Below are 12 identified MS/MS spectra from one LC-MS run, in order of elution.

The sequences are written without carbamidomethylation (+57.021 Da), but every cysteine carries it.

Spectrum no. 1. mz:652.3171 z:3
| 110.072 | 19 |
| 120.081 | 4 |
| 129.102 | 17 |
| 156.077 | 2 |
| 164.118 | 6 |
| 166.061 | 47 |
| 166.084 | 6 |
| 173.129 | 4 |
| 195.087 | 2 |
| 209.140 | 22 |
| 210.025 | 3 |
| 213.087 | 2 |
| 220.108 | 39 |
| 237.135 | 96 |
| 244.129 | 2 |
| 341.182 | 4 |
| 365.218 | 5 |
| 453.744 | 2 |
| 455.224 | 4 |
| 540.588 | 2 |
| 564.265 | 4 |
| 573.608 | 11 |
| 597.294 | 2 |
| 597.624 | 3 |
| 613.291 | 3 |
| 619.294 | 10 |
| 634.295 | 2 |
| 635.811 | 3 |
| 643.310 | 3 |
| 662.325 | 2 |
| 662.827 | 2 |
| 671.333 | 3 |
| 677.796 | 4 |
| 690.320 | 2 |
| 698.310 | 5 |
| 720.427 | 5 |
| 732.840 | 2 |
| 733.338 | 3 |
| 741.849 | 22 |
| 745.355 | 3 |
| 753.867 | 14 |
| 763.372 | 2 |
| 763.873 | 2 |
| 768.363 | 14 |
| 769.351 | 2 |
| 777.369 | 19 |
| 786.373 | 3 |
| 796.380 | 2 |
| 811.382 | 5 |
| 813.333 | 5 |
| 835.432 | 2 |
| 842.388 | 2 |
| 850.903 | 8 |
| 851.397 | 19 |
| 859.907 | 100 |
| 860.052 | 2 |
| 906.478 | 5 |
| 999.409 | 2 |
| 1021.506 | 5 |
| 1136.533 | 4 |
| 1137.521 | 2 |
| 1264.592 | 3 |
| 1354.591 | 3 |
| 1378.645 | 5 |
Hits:
1. VHPDKNQDDADRAQKAF (99%)
Calculated monoisotopic mass: 1953.9293 Da | Precursor mass error: +0.1 ppm | Matched intensity: 59% | Bonds covered: 12 of 16 | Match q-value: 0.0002 | Residues whose order the peaks leave open: A10-Q14
Fragment matches:
imm. H	110.072
imm. F	120.081
y1	166.084
a2	209.140
PD internal	213.087
b2	237.135
DK internal	244.129
PDK internal	341.182
y3	365.218
y8^2	453.744
PDKN internal	455.224
y15^3	573.608
y16^3	619.294
PDKNQD internal	698.310
y13-17^2	745.355
y13^2	753.867
y14^2	811.382
b15-18^2	850.903
b15-17^2	851.397
b15^2	859.907
y8	906.478
y9	1021.506
y10	1136.533
y11	1264.592
y12	1378.645

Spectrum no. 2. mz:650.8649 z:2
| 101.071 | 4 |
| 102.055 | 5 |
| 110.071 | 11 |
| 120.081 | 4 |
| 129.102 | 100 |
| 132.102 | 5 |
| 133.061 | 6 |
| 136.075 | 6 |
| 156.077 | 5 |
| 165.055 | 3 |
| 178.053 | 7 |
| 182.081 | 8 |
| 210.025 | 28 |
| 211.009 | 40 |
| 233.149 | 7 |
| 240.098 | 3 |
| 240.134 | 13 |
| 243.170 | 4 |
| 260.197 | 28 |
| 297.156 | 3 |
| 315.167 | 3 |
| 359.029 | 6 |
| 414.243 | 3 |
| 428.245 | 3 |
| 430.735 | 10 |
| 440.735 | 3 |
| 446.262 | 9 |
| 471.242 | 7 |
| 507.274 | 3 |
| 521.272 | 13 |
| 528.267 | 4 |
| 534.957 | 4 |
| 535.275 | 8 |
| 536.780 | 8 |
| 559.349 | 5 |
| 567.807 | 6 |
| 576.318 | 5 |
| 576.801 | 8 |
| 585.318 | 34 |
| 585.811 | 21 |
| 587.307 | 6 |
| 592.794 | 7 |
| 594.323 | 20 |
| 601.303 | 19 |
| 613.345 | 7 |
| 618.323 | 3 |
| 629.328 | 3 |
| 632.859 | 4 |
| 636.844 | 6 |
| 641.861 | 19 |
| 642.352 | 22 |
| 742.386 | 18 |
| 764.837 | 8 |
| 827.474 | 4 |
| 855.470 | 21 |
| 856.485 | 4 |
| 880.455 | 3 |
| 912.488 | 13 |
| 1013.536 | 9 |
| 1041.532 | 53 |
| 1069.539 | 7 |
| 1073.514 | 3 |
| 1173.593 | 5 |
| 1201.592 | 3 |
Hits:
1. RKQAEEIGEKL (98%)
Calculated monoisotopic mass: 1299.7147 Da | Precursor mass error: +0.4 ppm | Matched intensity: 41% | Bonds covered: 6 of 10 | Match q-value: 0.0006 | Residues whose order the peaks leave open: R1-E5
Fragment matches:
imm. Q	101.071
imm. E	102.055
y1	132.102
y2-17	243.170
y2	260.197
GEK-18 internal	297.156
GEK internal	315.167
b7^2	428.245
y4	446.262
b9^2	521.272
y5	559.349
b10-18^2	576.318
b10-17^2	576.801
b10^2	585.318
b5	613.345
parent-18^2	641.861
parent-17^2	642.352
b6	742.386
a7	827.474
b7	855.470
b8	912.488
a9	1013.536
b9	1041.532

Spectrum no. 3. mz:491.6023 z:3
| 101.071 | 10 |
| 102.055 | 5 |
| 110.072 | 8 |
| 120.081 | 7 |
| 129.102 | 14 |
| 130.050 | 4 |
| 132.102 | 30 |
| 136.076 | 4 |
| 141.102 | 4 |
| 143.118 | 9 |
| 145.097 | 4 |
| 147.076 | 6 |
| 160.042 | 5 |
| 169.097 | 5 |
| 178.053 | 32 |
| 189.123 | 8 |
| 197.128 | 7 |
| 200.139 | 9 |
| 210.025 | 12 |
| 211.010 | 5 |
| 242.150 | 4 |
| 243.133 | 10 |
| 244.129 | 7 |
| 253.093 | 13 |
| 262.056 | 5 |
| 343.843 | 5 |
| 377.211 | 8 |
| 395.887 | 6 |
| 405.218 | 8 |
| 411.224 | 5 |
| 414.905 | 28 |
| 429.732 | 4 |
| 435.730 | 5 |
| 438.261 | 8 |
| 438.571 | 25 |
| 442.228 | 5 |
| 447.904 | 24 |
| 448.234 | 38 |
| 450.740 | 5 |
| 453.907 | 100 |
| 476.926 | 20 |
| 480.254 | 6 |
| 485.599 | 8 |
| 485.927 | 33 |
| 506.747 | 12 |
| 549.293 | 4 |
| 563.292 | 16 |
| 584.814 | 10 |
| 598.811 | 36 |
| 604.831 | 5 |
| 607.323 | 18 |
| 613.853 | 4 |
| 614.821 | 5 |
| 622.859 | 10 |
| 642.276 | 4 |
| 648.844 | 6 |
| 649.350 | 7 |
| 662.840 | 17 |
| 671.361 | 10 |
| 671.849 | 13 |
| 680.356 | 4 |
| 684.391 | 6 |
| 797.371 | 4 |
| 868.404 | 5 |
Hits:
1. TESRRNREIAQL (90%)
Calculated monoisotopic mass: 1471.7855 Da | Precursor mass error: -0.3 ppm | Matched intensity: 32% | Bonds covered: 4 of 11 | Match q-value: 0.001 | Residues whose order the peaks leave open: T1-E2, S3-R7, E8-A10
Fragment matches:
imm. Q	101.071
imm. E	102.055
y1	132.102
y2-18	242.150
y2-17	243.133
y10^3	414.905
b7-17^2	442.228
b7^2	450.740
parent-18^3	485.599
parent-17^3	485.927
b8-17^2	506.747
b9-17^2	563.292
b10-17^2	598.811
b10^2	607.323
b11-17^2	662.840
b11^2	671.361

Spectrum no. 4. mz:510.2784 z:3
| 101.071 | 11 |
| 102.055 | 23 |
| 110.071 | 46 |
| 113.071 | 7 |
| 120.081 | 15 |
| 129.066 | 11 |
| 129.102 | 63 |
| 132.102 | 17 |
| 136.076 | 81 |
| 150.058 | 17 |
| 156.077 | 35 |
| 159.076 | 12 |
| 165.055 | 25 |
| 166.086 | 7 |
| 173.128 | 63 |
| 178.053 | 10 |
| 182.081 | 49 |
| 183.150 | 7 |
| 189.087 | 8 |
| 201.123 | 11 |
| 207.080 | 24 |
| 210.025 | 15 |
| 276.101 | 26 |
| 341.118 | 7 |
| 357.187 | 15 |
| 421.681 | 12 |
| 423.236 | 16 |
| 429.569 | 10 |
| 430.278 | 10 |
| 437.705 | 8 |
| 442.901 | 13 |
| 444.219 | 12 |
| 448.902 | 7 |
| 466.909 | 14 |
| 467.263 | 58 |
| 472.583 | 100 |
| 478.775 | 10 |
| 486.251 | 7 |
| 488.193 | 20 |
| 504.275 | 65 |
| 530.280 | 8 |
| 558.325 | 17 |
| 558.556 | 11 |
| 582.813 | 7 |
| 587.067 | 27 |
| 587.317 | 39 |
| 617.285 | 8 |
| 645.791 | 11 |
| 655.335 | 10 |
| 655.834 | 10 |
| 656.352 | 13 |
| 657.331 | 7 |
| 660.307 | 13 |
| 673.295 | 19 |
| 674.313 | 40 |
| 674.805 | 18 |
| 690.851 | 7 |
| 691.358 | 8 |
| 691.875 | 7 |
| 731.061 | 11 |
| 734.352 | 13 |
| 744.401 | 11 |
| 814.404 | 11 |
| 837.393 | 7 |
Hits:
1. EARLRESEQARAL (90%)
Calculated monoisotopic mass: 1527.8118 Da | Precursor mass error: +1.1 ppm | Matched intensity: 21% | Bonds covered: 6 of 12 | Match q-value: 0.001 | Residues whose order the peaks leave open: A2-R3, R5-E8, A10-A12
Fragment matches:
imm. Q	101.071
a1	102.055
y1	132.102
b3	357.187
y4	430.278
y12^3	467.263
b8^2	486.251
parent-18^3	504.275
y9^2	530.280
b11-17^2	655.335
b11-17^2 iso1	655.834
y11-17^2	656.352
b12-17^2	690.851
b12-17^2 iso1	691.358
y12-17^2	691.875

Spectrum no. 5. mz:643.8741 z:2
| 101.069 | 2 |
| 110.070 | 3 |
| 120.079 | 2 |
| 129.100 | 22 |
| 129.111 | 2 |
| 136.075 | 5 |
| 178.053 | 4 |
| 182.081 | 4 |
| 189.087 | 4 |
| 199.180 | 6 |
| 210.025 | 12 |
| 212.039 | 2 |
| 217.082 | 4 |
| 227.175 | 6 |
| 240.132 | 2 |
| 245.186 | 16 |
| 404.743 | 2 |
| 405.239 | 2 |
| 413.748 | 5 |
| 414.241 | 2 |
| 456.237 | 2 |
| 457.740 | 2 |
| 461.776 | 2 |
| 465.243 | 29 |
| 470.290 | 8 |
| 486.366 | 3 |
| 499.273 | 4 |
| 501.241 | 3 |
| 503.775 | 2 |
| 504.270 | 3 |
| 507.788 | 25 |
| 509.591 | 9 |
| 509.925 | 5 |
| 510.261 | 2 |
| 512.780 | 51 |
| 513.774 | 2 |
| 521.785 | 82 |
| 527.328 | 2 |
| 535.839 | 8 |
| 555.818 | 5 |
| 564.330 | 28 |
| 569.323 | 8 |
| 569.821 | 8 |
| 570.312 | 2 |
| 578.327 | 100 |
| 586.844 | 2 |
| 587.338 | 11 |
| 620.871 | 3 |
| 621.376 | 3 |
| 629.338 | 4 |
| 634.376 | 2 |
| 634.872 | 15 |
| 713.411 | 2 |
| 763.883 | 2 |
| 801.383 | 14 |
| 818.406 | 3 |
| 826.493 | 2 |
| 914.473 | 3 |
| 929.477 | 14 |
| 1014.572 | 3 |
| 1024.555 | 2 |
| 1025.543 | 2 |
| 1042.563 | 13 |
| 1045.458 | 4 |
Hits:
1. SEQRKGDKILL (99%)
Calculated monoisotopic mass: 1285.7354 Da | Precursor mass error: -1.4 ppm | Matched intensity: 65% | Bonds covered: 7 of 10 | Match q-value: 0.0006 | Residues whose order the peaks leave open: S1-E2, Q3-R4, G6-D7
Fragment matches:
imm. Q	101.069
a2	189.087
b2	217.082
y2-18	227.175
y2	245.186
b8-18^2	456.237
b8^2	465.243
y4	486.366
b4	501.241
b9-18^2	512.780
b9^2	521.785
y9-17^2	527.328
y9^2	535.839
b10-18^2	569.323
b10-18^2 iso1	569.821
b10^2	578.327
b5	629.338
parent-18^2	634.872
b7	801.383
b8	929.477
a9	1014.572
b9-18	1024.555
b9-17	1025.543
b9	1042.563

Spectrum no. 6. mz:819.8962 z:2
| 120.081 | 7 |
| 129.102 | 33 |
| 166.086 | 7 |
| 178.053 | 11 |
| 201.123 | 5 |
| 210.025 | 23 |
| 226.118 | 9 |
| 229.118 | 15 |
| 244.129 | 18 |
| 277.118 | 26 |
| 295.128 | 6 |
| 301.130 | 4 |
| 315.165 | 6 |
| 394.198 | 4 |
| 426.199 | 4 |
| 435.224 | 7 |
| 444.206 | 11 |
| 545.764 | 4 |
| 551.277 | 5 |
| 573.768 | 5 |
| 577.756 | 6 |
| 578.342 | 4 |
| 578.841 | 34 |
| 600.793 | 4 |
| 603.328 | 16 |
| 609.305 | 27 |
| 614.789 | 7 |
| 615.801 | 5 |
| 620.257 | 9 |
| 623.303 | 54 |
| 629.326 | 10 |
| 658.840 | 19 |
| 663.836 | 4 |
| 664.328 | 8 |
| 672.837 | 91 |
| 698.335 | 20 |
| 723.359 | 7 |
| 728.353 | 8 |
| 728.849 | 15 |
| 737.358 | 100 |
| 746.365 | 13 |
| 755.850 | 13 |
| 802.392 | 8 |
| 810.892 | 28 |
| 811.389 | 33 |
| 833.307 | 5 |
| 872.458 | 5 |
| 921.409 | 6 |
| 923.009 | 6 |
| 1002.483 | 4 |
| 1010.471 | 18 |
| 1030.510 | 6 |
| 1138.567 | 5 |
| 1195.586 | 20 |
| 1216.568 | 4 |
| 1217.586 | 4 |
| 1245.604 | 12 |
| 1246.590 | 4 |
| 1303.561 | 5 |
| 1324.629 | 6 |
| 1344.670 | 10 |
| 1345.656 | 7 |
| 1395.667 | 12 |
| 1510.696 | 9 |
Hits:
1. KDAEGKSRGCGVVEF (99%)
Calculated monoisotopic mass: 1637.7832 Da | Precursor mass error: -3.2 ppm | Matched intensity: 68% | Bonds covered: 11 of 14 | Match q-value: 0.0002 | Residues whose order the peaks leave open: S7-R8, G9-G11
Fragment matches:
imm. F	120.081
y1	166.086
VE-28 internal	201.123
b2-18	226.118
VE internal	229.118
b2	244.129
y2-18	277.118
y2	295.128
b3	315.165
y3	394.198
b4-18	426.199
b4	444.206
b11^2	573.768
b12-17^2	614.789
b12^2	623.303
b6	629.326
b13-18^2	663.836
b13-17^2	664.328
b13^2	672.837
y13^2	698.335
b14-18^2	728.353
b14-17^2	728.849
b14^2	737.358
y14^2	755.850
parent-18^2	810.892
parent-17^2	811.389
b8	872.458
y9	1010.471
y10	1138.567
y11	1195.586
b12	1245.604
y12	1324.629
b13	1344.670
y13	1395.667
y14	1510.696

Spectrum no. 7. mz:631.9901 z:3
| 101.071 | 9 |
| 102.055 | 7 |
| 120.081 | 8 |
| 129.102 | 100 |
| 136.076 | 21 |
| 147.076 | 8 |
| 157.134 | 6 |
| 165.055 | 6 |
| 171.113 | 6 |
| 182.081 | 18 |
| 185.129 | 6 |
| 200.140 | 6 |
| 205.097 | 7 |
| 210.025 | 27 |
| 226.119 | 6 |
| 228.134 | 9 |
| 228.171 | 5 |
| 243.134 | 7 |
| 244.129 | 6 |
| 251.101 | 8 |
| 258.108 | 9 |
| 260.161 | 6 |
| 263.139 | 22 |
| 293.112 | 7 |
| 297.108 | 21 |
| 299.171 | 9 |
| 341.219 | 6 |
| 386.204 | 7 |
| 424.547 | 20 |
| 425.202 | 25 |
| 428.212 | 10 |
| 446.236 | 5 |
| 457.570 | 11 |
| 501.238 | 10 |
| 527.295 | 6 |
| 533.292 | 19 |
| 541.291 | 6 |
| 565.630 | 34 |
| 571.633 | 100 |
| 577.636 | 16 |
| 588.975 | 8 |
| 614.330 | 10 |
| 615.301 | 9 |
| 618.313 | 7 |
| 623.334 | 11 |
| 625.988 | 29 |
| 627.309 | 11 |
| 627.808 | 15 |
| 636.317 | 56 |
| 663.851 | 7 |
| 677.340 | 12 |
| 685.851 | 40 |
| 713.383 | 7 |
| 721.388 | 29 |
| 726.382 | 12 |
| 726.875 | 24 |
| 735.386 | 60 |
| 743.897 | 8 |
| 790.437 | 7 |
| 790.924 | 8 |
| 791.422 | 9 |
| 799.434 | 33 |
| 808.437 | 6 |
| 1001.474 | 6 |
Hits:
1. ERRGRVIECDVVKDY (90%)
Calculated monoisotopic mass: 1892.9527 Da | Precursor mass error: -2.2 ppm | Matched intensity: 38% | Bonds covered: 6 of 14 | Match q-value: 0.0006 | Residues whose order the peaks leave open: R2-D10
Fragment matches:
a1	102.055
imm. Y	136.076
y1	182.081
y2	297.108
y3	425.202
y14^3	588.975
y5	623.334
parent-18^3	625.988
b10-18^2	627.309
b10-17^2	627.808
b10^2	636.317
b11-17^2	677.340
b11^2	685.851
b12-18^2	726.382
b12^2	735.386
b13-17^2	790.924
b13-17^2 iso1	791.422
b13^2	799.434

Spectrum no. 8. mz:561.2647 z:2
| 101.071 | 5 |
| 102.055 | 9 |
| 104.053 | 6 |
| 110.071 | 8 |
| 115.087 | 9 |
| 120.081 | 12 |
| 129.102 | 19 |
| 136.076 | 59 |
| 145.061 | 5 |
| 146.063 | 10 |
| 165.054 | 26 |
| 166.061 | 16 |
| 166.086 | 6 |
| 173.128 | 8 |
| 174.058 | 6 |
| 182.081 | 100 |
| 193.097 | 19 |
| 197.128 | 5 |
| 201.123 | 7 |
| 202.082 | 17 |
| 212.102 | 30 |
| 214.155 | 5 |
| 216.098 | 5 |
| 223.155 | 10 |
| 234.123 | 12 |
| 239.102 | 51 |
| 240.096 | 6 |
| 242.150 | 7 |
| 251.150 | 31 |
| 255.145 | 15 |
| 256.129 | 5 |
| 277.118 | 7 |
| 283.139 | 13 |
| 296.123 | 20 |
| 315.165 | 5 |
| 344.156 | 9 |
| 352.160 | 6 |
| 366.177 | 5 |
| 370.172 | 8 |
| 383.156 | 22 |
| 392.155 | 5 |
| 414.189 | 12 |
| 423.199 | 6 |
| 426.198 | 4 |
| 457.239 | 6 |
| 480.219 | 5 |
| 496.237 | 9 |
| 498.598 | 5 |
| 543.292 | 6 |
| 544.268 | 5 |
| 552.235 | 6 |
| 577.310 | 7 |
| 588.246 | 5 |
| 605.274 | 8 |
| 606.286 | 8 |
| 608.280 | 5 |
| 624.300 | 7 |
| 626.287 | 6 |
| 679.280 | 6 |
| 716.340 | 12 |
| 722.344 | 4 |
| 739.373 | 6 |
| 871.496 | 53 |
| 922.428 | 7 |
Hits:
1. GGPASQQLSGGY (99%)
Calculated monoisotopic mass: 1120.5149 Da | Precursor mass error: -0.0 ppm | Matched intensity: 56% | Bonds covered: 9 of 11 | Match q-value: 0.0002 | Residues whose order the peaks leave open: G1-P3
Fragment matches:
imm. Q	101.071
imm. Y	136.076
SG internal	145.061
LS-28 internal	173.128
y1	182.081
LS internal	201.123
SGG internal	202.082
b3	212.102
QL-28 internal	214.155
SQ internal	216.098
y2	239.102
QL internal	242.150
a4	255.145
PAS internal	256.129
b4	283.139
y3	296.123
LSGG internal	315.165
SQQ internal	344.156
b5-18	352.160
b5	370.172
y4	383.156
SQQL internal	457.239
b6-18	480.219
y5	496.237
y6-18	606.286
b7-18	608.280
y6	624.300
b7	626.287
b8-17	722.344
b8	739.373
b11-18	922.428

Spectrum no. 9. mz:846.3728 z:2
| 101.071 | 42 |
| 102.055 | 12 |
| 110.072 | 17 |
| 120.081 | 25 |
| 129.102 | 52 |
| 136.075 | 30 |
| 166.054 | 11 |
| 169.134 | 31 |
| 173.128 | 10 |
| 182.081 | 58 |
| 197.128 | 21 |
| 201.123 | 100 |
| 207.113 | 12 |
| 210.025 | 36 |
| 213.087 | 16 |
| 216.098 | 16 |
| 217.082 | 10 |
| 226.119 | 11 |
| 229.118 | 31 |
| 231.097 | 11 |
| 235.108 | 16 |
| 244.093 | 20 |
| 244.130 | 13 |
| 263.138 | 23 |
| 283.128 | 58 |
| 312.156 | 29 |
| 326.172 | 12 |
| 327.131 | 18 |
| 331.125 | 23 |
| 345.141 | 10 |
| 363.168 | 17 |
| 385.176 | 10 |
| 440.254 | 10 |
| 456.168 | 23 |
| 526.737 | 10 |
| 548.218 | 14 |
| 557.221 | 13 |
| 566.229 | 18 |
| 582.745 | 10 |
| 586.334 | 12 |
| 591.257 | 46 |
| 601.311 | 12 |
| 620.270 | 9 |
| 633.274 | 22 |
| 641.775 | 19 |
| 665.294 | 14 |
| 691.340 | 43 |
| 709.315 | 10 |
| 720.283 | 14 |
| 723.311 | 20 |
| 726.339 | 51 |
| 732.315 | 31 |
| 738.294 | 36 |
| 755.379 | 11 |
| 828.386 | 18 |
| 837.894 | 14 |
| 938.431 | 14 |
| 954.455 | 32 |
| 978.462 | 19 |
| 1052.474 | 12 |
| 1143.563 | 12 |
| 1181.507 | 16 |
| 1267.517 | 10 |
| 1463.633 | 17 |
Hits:
1. DLPVDKDGNPDNETY (90%)
Calculated monoisotopic mass: 1690.7322 Da | Precursor mass error: -0.7 ppm | Matched intensity: 38% | Bonds covered: 6 of 14 | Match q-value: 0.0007 | Residues whose order the peaks leave open: D1-L2, D5-N9, P10-E13
Fragment matches:
imm. E	102.055
imm. Y	136.075
y1	182.081
a2	201.123
b2	229.118
y2	283.128
PVD internal	312.156
b3	326.172
NPD internal	327.131
NET internal	345.141
PVDK internal	440.254
PDNET internal	557.221
y6-18	720.283
y13-18^2	723.311
y13^2	732.315
y6	738.294
b9	954.455
y11	1267.517
y13	1463.633

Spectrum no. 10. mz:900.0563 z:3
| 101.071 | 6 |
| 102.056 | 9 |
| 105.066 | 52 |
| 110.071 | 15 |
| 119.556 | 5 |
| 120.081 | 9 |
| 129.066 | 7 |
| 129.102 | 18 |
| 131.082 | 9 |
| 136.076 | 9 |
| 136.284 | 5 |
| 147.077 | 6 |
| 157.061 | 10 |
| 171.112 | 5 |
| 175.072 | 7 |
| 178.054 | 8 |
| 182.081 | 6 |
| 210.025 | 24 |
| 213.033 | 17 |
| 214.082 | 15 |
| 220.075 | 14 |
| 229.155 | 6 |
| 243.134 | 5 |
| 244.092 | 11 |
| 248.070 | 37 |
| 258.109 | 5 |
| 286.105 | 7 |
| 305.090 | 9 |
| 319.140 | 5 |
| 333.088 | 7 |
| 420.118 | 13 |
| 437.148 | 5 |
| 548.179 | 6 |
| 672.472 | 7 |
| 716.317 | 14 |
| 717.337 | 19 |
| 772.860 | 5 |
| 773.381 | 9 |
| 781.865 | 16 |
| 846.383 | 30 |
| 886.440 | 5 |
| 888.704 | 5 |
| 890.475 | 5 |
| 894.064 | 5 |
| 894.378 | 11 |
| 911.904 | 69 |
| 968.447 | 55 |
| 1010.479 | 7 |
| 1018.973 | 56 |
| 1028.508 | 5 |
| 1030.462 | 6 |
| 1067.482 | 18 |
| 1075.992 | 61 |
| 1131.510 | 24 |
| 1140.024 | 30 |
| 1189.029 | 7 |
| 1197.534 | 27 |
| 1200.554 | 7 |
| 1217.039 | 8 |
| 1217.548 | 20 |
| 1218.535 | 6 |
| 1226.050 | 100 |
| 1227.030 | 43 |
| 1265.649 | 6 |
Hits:
1. SCGDQNTLMEESAEQAQRRDEML (99%)
Calculated monoisotopic mass: 2697.1429 Da | Precursor mass error: +1.6 ppm | Matched intensity: 64% | Bonds covered: 10 of 22 | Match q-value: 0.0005 | Residues whose order the peaks leave open: S1-C2, S12-L23
Fragment matches:
imm. Q	101.071
imm. E	102.056
a2	220.075
DQ internal	244.092
b2	248.070
EQ internal	258.109
b3	305.090
CGD internal	333.088
b4	420.118
b5	548.179
y12^2	717.337
y13-18^2	772.860
y13^2	781.865
y14^2	846.383
parent-17^3	894.378
y15^2	911.904
y16^2	968.447
y17^2	1018.973
y18-17^2	1067.482
y18^2	1075.992
y19-17^2	1131.510
y19^2	1140.024
y20-17^2	1189.029
y20^2	1197.534
y21-18^2	1217.039
y21-17^2	1217.548
y21^2	1226.050

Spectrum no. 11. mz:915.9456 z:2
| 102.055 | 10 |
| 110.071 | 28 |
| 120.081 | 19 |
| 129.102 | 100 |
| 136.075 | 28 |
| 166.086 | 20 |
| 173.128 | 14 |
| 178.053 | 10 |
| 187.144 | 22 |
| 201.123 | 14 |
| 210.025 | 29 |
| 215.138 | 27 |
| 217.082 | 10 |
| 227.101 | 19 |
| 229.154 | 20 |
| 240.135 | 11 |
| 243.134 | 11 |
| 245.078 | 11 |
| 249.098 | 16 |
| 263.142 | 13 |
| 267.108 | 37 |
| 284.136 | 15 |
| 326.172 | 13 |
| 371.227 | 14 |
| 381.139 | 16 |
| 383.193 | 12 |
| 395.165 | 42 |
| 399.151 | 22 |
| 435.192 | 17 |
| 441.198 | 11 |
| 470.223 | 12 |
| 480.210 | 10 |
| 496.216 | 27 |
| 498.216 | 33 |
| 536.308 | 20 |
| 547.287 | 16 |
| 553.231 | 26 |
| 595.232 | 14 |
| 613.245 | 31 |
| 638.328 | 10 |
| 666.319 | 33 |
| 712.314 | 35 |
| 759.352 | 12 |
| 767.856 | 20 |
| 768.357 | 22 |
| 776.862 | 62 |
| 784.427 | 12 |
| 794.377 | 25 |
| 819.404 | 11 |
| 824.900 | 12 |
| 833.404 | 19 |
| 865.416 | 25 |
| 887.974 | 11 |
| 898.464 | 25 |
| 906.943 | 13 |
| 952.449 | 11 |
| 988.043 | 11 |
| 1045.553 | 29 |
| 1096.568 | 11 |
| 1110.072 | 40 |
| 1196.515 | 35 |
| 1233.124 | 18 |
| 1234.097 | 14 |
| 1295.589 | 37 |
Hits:
1. [Acetyl]-SHQTGIQASEDVKEIF (99%)
Calculated monoisotopic mass: 1829.8796 Da | Precursor mass error: -1.6 ppm | Matched intensity: 47% | Bonds covered: 12 of 15 | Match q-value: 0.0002 | Residues whose order the peaks leave open: S1-H2, E10-D11, K13-E14
Fragment matches:
a1	102.055
imm. H	110.071
imm. F	120.081
y1	166.086
EI-28 internal	215.138
SE internal	217.082
EI internal	243.134
ED internal	245.078
b2-18	249.098
b2	267.108
KEI internal	371.227
b3	395.165
b4	496.216
y4	536.308
b5	553.231
a6	638.328
b6	666.319
b14-18^2	767.856
b14-17^2	768.357
b14^2	776.862
b7	794.377
b15-17^2	824.900
b15^2	833.404
b8	865.416
parent-18^2	906.943
b9	952.449
b11	1196.515
b12	1295.589

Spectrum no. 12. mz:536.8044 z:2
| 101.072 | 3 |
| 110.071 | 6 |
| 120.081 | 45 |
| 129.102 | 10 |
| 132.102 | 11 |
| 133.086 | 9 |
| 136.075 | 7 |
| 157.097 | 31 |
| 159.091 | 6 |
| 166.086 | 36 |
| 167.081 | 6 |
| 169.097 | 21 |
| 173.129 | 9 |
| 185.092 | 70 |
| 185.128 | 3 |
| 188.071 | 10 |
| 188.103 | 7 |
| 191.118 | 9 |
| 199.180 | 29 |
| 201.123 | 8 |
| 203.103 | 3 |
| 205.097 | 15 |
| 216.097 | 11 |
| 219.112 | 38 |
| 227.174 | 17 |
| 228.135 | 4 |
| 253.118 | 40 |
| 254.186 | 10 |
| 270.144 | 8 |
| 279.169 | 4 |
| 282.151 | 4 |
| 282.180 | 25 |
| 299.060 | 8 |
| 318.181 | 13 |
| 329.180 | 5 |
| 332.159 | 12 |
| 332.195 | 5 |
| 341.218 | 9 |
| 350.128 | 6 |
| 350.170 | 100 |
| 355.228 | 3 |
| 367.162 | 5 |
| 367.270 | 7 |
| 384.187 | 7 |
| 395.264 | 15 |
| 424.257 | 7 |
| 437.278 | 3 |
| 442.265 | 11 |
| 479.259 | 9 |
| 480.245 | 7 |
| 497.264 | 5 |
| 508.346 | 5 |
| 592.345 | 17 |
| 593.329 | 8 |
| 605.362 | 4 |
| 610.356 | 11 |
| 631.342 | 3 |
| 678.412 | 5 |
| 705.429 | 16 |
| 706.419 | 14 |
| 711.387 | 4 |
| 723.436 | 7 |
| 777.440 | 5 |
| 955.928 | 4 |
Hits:
1. LLNTPAIPSF (99%)
Calculated monoisotopic mass: 1071.5964 Da | Precursor mass error: -2.0 ppm | Matched intensity: 68% | Bonds covered: 7 of 9 | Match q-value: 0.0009 | Residues whose order the peaks leave open: P5-A6
Fragment matches:
imm. F	120.081
PS-28 internal	157.097
y1	166.086
PS-18 internal	167.081
PA internal	169.097
PS internal	185.092
AI internal	185.128
NT-28 internal	188.103
a2	199.180
NT internal	216.097
b2	227.174
LN internal	228.135
y2	253.118
TPA internal	270.144
PAI internal	282.180
LNT internal	329.180
y3-18	332.159
b3	341.218
y3	350.170
NTPA internal	384.187
b4-18	424.257
b4	442.265
b6-18	592.345
b6-17	593.329
b6	610.356
y6	631.342
b7-18	705.429
b7-17	706.419
b7	723.436

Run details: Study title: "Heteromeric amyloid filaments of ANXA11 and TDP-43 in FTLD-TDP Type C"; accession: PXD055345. Taxon: Homo sapiens. The sample: material: prefrontal cortex, sarkosyl-insoluble filament extract; clinical group: FTLD-TDP type C; extract: sarkosyl-insoluble, chymotrypsin digest; fraction: 1. The peptides come from proteins digested with chymotrypsin. The mass spectrometer used was Q Exactive Plus, with HCD as the fragmentation method.